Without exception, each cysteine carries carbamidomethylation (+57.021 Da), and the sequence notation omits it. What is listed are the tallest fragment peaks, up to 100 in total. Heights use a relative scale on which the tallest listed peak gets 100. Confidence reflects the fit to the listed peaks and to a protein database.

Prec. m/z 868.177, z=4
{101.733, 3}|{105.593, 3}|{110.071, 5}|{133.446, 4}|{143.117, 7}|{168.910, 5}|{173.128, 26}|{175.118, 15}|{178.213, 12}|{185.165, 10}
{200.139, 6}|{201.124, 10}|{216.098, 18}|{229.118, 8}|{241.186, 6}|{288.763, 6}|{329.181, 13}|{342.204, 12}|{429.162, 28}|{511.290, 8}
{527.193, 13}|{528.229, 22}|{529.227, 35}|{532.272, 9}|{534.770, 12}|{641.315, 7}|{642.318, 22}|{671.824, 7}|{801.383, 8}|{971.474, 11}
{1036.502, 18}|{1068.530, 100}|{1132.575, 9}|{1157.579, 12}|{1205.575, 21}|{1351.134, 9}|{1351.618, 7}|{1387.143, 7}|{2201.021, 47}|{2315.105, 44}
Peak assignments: 110.071 immonium H, 173.128 a2, 175.118 y1, 201.124 b2, 216.098 int TN, 229.118 int LD, 329.181 int LTN, 342.204 int VLE, 511.290 b5-H2O, 532.272 y4, 534.770 y9++, 671.824 y11++, 801.383 b22+++, 971.474 y8, 1036.502 y17++, 1068.530 y9, 1157.579 y19++, 1205.575 y10, 2201.021 y18
Putative peptide: SLTNLVAAGDDVLEDQEILMHHPPQVDELDR
Conf.: probable, 90%
Also possible: none
Explained intensity: 58%; Cleavages seen: 10 of 30; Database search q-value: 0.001; Measured neutral mass: 3468.679 Da

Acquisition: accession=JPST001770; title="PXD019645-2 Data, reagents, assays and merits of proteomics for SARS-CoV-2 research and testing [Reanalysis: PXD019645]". Protease: trypsin. Data acquired on Orbitrap Fusion Lumos.